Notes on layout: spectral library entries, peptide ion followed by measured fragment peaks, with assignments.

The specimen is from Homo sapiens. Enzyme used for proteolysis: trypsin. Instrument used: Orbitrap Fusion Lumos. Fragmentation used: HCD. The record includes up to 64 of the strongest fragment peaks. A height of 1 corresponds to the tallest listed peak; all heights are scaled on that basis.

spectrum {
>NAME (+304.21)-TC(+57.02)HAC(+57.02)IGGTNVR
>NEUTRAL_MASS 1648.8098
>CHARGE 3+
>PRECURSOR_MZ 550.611
Mass       Intensity  annotation
110.071    0.29       imm(H)
175.118    0.15       y1+
178.408    1.00
221.640    0.03
230.169    0.07
233.179    0.03
246.126    0.05
292.676    0.04
300.674    0.03
305.214    0.06       cleaved tag
314.672    0.12
318.122    0.03
338.181    0.40
350.208    0.04
352.178    0.42       b3++
364.205    0.05
373.700    0.03
382.234    0.06
387.697    0.20       b4++
388.286    0.03
396.211    0.03
398.716    0.07
406.261    0.08       b1+
409.242    0.03
422.207    0.12
442.272    0.04
451.319    0.20
453.714    0.14
467.712    0.13       b5++
477.277    0.04
509.276    0.06
518.285    0.16
535.818    0.05
538.296    0.05       a2+
538.350    0.04
541.819    0.06
546.297    0.08       y5+
566.291    0.33       b2+
595.372    0.07
603.318    0.43       y6+
618.811    0.04
628.335    0.11
653.323    0.03
666.408    0.03
675.354    0.04       a3+
703.348    0.04       b3+
716.402    0.23       y7+
727.403    0.06
748.349    0.03
763.460    0.07
766.405    0.04
774.385    0.03       b4+
796.421    0.03
853.469    0.03
874.429    0.10
876.430    0.39       y8+
929.698    0.03
938.422    0.08
939.413    0.14
940.411    0.14
943.420    0.10
945.426    0.13
947.466    0.26       y9+
1084.524   0.04       y10+
}
Confidence: 99%

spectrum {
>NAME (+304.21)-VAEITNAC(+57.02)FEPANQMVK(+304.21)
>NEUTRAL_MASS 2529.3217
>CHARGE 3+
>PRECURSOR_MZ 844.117
Mass       Intensity  annotation
120.081    0.10       imm(F)
149.447    0.05
149.457    0.07
149.467    0.06
149.472    0.06
149.476    0.06
149.482    0.08
149.486    0.07
149.491    0.12
149.496    0.08
149.501    0.12
149.506    0.10
149.511    0.12
149.516    0.21
149.521    0.21
149.526    0.39
149.531    0.31
149.536    0.50
149.541    1.00
149.547    0.80
149.552    0.32
149.557    0.41
149.562    0.31
149.567    0.20
149.573    0.20
149.577    0.09
149.582    0.14
149.587    0.09
149.592    0.11
149.597    0.10
149.602    0.07
149.607    0.09
149.617    0.07
149.626    0.06
149.632    0.06
149.641    0.05
149.651    0.06
178.408    0.63
230.170    0.05
283.140    0.08       int PAN
305.214    0.06       cleaved tag
400.745    0.15
404.283    0.10       b1+
409.751    0.05
411.199    0.08       int PANQ
451.320    0.35       y1+
475.321    0.05       b2+
502.291    0.12
546.314    0.10       y7++
550.388    0.26       y2+
604.363    0.22       b3+
632.394    0.11
681.429    0.19       y3+
717.447    0.23       b4+
731.462    0.28
809.488    0.06       y4+
818.496    0.11       b5+
923.529    0.08       y5+
932.537    0.12       b6+
1003.574   0.20       b7+
1072.595   0.08
1091.619   0.29       y7+
1163.604   0.10       b8+
1439.715   0.16       b10+
}
Confidence: 99%

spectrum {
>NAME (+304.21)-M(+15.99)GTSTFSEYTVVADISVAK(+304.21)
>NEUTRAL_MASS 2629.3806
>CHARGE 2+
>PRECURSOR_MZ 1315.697
Mass       Intensity  annotation
138.055    0.03
178.409    1.00
204.086    0.02
230.170    0.07
233.180    0.04
305.214    0.06       cleaved tag
388.288    0.03
451.320    0.21       y1+
452.250    0.04       b1+
522.358    0.18       y2+
546.322    0.05       b3-CH4SO+
610.319    0.03       b3+
621.427    0.08       y3+
633.355    0.03       b4-CH4SO+
704.326    0.03
708.458    0.16       y4+
753.860    0.03
798.397    0.03       b5+
821.542    0.11       y5+
881.468    0.04       b6-CH4SO+
929.731    0.04
936.568    0.07       y6+
945.468    0.07       b6+
968.499    0.03       b7-CH4SO+
1007.606   0.12       y7+
1032.499   0.03       b7+
1097.544   0.04       b8-CH4SO+
1098.546   0.05       b8-CH4SO+ M+1
1106.676   0.10       y8+
1161.542   0.04       b8+
1206.750   0.04
1260.609   0.04       b9-CH4SO+
1275.697   0.04
1283.698   0.03       prec-CH4SO++
1284.200   0.28
1306.794   0.04       y10+
1307.201   0.02
1307.791   0.04       y10+ M+1
1324.608   0.03       b9+
1325.613   0.03       b9+ M+1
1361.656   0.04       b10-CH4SO+
1362.662   0.05       b10-CH4SO+ M+1
1425.654   0.04       b10+
1426.654   0.04       b10+ M+1
1443.718   0.03
1460.724   0.03       b11-CH4SO+
1461.723   0.07
1470.850   0.03
1507.710   0.03
1524.736   0.03       b11+
1525.720   0.04
1559.798   0.03       b12-CH4SO+
1560.794   0.06
1623.788   0.03       b12+
1624.795   0.04       b12+ M+1
1630.846   0.02
1745.857   0.03       b14-CH4SO+
1746.862   0.07
1810.859   0.03
1822.174   0.03
1822.371   0.02
1834.007   0.03
1859.942   0.03
1923.928   0.02
}
Confidence: 99%

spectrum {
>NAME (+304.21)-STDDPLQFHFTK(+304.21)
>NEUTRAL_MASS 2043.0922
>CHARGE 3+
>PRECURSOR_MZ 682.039
Mass       Intensity  annotation
110.071    0.15       imm(H)
110.074    0.02
120.081    0.11       imm(F)
124.039    0.02
178.408    1.00
178.414    0.03
186.087    0.03
199.787    0.02
205.064    0.04
230.170    0.05
242.150    0.03
257.140    0.04
267.117    0.03
285.134    0.08
299.171    0.02
305.215    0.03       cleaved tag
316.095    0.02
329.149    0.05
333.122    0.03
339.203    0.05       int PLQ
352.219    0.04
388.288    0.03
410.704    0.10
416.248    0.03
418.752    0.06       y4++
444.759    0.12
451.320    0.12       y1+
491.279    0.06
492.786    0.02
552.368    0.20       y2+
562.351    0.04
567.349    0.05
590.347    0.24
608.322    0.06       b3+
623.282    0.02
623.331    0.02       int PLQFH
661.384    0.03       y8++
661.885    0.06
664.365    0.02
673.840    0.02
699.437    0.22       y3+
703.431    0.19
723.348    0.38       b4+
744.422    0.02
831.489    0.08
836.494    0.09       y4+
888.510    0.09
905.491    0.02       a6+
929.625    0.04
933.484    0.12       b6+
941.996    0.02
942.488    0.05
944.494    0.03
983.564    0.06       y5+
1033.554   0.02       a7+
1035.543   0.02
1061.542   0.08       b7+
1161.625   0.02
1180.619   0.03       a8+
1208.616   0.04       b8+
1822.110   0.06
1885.000   0.02
1886.400   0.06
1887.695   0.02
}
Confidence: 99%